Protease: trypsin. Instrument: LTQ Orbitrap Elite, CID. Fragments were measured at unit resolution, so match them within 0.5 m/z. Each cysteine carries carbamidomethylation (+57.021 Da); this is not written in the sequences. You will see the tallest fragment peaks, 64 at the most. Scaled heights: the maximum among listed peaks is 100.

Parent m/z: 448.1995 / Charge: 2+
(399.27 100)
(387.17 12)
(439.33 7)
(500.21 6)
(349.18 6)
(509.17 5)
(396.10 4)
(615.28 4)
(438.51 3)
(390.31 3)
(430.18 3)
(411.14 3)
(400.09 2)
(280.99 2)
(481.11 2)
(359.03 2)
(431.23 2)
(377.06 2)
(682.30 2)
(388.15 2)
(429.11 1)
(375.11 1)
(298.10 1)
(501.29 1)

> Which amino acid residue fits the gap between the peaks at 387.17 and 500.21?
Between the peaks lies a gap of 113.04, matching leucine or isoleucine (L/I), for which the residue mass is 113.08.

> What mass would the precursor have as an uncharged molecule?
894.384 Da = 2 × (m/z − 1.00728).

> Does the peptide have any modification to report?
Yes. Modification(s): phosphorylation on S1.

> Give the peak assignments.
y3+ at 387.17, y4+ at 500.21, y5+ at 615.28, b2+ at 280.99, b3+ at 396.10, b4+ at 509.17, b3-H3PO4+ at 298.10, b4-H3PO4+ at 411.14, p-H3PO4++ at 399.27, p-H2O++ at 439.33, y3+ M+1 at 388.15, y4+ M+1 at 501.29

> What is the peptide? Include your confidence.
1) S(ph)LDLPDR (confidence 95%)

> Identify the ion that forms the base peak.
The peak at m/z 399.27 is assigned to p-H3PO4++, which represents the whole peptide after loss of phosphoric acid.